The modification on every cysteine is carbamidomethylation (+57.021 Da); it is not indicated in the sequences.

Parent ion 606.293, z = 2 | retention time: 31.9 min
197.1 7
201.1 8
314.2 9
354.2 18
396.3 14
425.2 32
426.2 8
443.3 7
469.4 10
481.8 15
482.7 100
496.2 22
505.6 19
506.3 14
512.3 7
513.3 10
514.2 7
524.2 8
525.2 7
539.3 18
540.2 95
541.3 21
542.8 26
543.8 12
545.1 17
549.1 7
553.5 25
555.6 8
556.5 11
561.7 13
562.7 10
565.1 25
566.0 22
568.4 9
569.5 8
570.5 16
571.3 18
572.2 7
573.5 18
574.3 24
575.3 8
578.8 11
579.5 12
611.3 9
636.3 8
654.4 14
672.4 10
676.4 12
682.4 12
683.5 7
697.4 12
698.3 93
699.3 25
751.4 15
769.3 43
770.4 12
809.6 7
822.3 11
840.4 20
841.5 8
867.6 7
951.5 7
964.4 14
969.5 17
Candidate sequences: {"ELEAASAPEER[+10.0083]": 0.99}
Mods: a heavy SILAC label on R11
Elemental formula: C43[13C]6H80N10[15N]4O21
Theoretical neutral mass: 1210.5705 Da
Share of listed intensity explained: 44%
Bonds covered: 7 of 10
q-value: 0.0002
Protein's organism: Homo sapiens
Observed mass: 1210.571 Da
Residues the ladder does not order: E1-L2, P8-E9, E10-R11
Peaks accounted for:
- 540.2: y4
- 698.3: y6
- 769.3: y7
- 425.2: b4-H2O
- 699.3: y6 13C
- 496.2: b5-H2O
- 541.3: y4 13C
- 840.4: y8
- 354.2: b3-H2O
- 969.5: y9
- 751.4: b8-H2O or y7-H2O
- 654.4: b7-H2O
- 770.4: y7 13C
- 822.3: y8-H2O
- 672.4: b7
- 314.2: y2
- 611.3: y5
- 841.5: y8 13C
- 426.2: b4-H2O 13C
- 951.5: y9-H2O
- 514.2: b5

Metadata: The sample was obtained from Homo sapiens. Experimental condition: strain: RPE-1; material: cell lysate; extract: GFP nanotrap immunoprecipitation; silac channels: GFP (light), GFP-SNX3 (medium), GFP-SNX12 (heavy). The peptides result from digestion with trypsin. Peptides were fragmented with CID and the spectra were recorded on LTQ Orbitrap Velos. Fragment masses are of low resolution, good to about 0.5 m/z.